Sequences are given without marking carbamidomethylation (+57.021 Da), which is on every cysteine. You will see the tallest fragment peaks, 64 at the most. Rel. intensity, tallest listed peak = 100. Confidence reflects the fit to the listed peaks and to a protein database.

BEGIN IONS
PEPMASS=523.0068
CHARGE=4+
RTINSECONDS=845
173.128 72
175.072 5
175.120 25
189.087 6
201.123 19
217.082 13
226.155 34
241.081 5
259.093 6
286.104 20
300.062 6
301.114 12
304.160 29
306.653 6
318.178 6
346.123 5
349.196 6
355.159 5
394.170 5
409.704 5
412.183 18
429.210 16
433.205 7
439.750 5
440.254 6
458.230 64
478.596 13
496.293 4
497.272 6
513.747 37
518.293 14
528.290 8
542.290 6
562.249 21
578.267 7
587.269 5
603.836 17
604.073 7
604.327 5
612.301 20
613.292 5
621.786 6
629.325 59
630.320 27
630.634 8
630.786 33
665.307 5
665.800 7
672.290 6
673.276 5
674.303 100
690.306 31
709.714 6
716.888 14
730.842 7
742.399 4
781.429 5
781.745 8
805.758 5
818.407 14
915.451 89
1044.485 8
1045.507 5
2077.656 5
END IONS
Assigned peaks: 173.128 a2 | 175.072 internal SS | 175.120 y1 | 189.087 internal SE-CO | 201.123 b2 | 217.082 internal SE | 226.155 internal PK | 241.081 internal EE-H2O | 259.093 internal EE | 301.114 internal N[Deamidated]GQ | 304.160 y2 | 306.653 b6-NH3++ | 346.123 internal SEE | 409.704 y6++ | 429.210 internal KN[Deamidated]GQ | 433.205 y3 | 458.230 y7++ | 513.747 y8-H2O++ | 562.249 y4 | 578.267 y9-H2O++ | 587.269 y9++ | 612.301 b6-NH3 | 621.786 y10-H2O++ | 629.325 b6 | 630.786 y10++ | 665.307 y11-H2O++ | 665.800 y11-NH3++ | 672.290 y5-H2O | 673.276 y5-NH3 | 674.303 y11++ | 690.306 y5 | 730.842 y12++ | 742.399 b7 | 818.407 y6 | 915.451 y7 | 1044.485 y8 | 1045.507 b10
ID: SLKN[Deamidated]GQISSEEPKQEEER [90%]; alternatively SLKNGQ[Deamidated]ISSEEPKQEEER [5%]
Mods: deamidation on N4 | Chemical formula: C85H141N25O36 | Error: +0.5 ppm | Intensity explained: 77% | Bond coverage: 13 of 17 | Protein match: Caldesmon (CALD1, Q05682) | Location: 227-244 | Protein's organism: Homo sapiens | Measured neutral mass: 2087.998 Da | Residues whose order the peaks leave open: S1-L2, K3-Q6

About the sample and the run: This one is from Homo sapiens. Sample details: material: saphenous vein tissue; clinical group: varicose vein; extract: 0.5 M NaCl extract. For these spectra the fragmentation method was HCD.